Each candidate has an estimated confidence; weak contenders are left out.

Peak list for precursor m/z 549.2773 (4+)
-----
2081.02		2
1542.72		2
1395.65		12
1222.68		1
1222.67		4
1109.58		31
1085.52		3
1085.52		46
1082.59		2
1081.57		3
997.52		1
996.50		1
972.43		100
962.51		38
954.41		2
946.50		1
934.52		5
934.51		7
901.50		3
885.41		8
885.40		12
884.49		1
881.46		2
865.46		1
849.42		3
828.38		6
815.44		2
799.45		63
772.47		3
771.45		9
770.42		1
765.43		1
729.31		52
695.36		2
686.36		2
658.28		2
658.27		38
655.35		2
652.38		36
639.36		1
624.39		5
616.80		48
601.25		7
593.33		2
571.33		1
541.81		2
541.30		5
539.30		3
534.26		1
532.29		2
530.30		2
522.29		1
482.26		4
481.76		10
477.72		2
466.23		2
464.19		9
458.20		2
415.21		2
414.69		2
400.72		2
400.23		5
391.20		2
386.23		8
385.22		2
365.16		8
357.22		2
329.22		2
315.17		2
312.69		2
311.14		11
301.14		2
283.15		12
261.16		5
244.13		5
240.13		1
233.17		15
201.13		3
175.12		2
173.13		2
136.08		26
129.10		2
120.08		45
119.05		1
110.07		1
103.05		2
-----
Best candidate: LDRPGLFYFISGVAGHC(+57.02)ER (very strong)
PTMs: carbamidomethylation on C17
Molecular formula: C99H148N28O27S
Calculated mass: 2193.0789 Da
Precursor mass error: +0.5 ppm
Backbone bonds with an ion: 15 of 18
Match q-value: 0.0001
Protein match: Early nodulin-like protein (CEY00_Acc21863, A0A2R6PRM4)
Species: Actinidia chinensis
Residues the ladder does not order: D2-R3, P4-G5, C17-E18
Peak labels: imm H = 110.07; imm F = 120.08; imm Y = 136.08; y1 = 175.12; a2 = 201.13; LF-CO internal = 233.17; SGV internal = 244.13; LF internal = 261.16; FY internal = 311.14; SGVA internal = 315.17; a3 = 357.22; y6^2 = 365.16; b3 = 385.22; b7^2 = 400.23; y7^2 = 414.69; y3 = 464.19; y9-H2O^2 = 477.72; b8^2 = 481.76; y10-H2O^2 = 534.26; b5 = 539.30; y4 = 601.25; y11^2 = 616.80; b6 = 652.38; b11^2 = 655.35; y5 = 658.27; y6 = 729.31; a7 = 771.45; b7 = 799.45; y7 = 828.38; y8 = 885.40; a8 = 934.52; b8 = 962.51; y9 = 972.43; y10 = 1085.52; b9 = 1109.58; b10 = 1222.67; y12 = 1395.65; y13 = 1542.72; y18 = 2081.02

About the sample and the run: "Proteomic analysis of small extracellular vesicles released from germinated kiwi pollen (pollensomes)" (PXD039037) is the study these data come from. Species sampled: Actinidia chinensis. The proteins had been digested by trypsin. These spectra were measured on TripleTOF 6600.